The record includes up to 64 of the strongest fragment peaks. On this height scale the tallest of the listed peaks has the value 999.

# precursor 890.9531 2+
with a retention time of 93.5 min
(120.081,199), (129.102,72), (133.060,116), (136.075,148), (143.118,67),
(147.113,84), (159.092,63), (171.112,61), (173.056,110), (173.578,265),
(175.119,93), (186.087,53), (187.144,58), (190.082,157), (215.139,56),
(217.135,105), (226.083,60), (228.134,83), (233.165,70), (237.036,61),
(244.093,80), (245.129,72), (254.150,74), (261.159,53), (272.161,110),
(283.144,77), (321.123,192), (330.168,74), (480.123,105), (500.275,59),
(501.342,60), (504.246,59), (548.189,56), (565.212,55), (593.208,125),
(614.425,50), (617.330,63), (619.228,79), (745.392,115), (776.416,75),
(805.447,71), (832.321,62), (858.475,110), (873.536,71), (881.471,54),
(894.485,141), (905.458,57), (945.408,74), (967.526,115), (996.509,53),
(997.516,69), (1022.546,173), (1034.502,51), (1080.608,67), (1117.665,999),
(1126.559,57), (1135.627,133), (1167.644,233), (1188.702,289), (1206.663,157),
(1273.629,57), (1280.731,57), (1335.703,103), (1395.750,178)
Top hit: SC[Methylthio]ENLAPFSTALQLLK - confident
Molecular formula: C78H129N19O24S2; Calculated mass: 1779.8899 Da; Matched intensity: 33%; Residues the ladder does not order: S1-C2, E3-N4, P7-F8, S9-A11, Q13-L15
Fragment ions:
(120.081,199) (F immonium), (129.102,72) (y(1)-H2O), (133.060,116) (n/a), (136.075,148) (n/a), (143.118,67) (n/a),
(147.113,84) (y(1)), (159.092,63) (n/a), (171.112,61) (n/a), (173.056,110) (n/a), (173.578,265) (n/a),
(175.119,93) (n/a), (186.087,53) (n/a), (187.144,58) (n/a), (190.082,157) (n/a), (215.139,56) (n/a),
(217.135,105) (n/a), (226.083,60) (n/a), (228.134,83) (n/a), (233.165,70) (n/a), (237.036,61) (b(2)),
(244.093,80) (n/a), (245.129,72) (n/a), (254.150,74) (n/a), (261.159,53) (n/a), (272.161,110) (n/a),
(283.144,77) (n/a), (321.123,192) (n/a), (330.168,74) (n/a), (480.123,105) (b(4)), (500.275,59) (n/a),
(501.342,60) (y(4)), (504.246,59) (internal-PFSTA), (548.189,56) (n/a), (565.212,55) (a(5)), (593.208,125) (b(5)),
(614.425,50) (y(5)), (617.330,63) (internal-PFSTAL), (619.228,79) (n/a), (745.392,115) (n/a), (776.416,75) (n/a),
(805.447,71) (n/a), (832.321,62) (n/a), (858.475,110) (n/a), (873.536,71) (y(8)), (881.471,54) (n/a),
(894.485,141) (n/a), (905.458,57) (n/a), (945.408,74) (n/a), (967.526,115) (n/a), (996.509,53) (n/a),
(997.516,69) (n/a), (1022.546,173) (n/a), (1034.502,51) (n/a), (1080.608,67) (n/a), (1117.665,999) (y(10)),
(1126.559,57) (n/a), (1135.627,133) (n/a), (1167.644,233) (n/a), (1188.702,289) (y(11)), (1206.663,157) (n/a),
(1273.629,57) (n/a), (1280.731,57) (n/a), (1335.703,103) (n/a), (1395.750,178) (n/a)

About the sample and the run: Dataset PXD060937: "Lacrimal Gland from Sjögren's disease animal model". Organism of origin: Mus musculus. Recorded for this sample: material: lacrimal gland; strain: NOR/LtJ (NOD-derived); health: Sjögren's disease model (dry eye); time: 38 weeks of age; extract: urea lysate, S-Trap tryptic digest. The proteins had been digested by trypsin. Acquisition: HCD on Orbitrap Fusion ETD.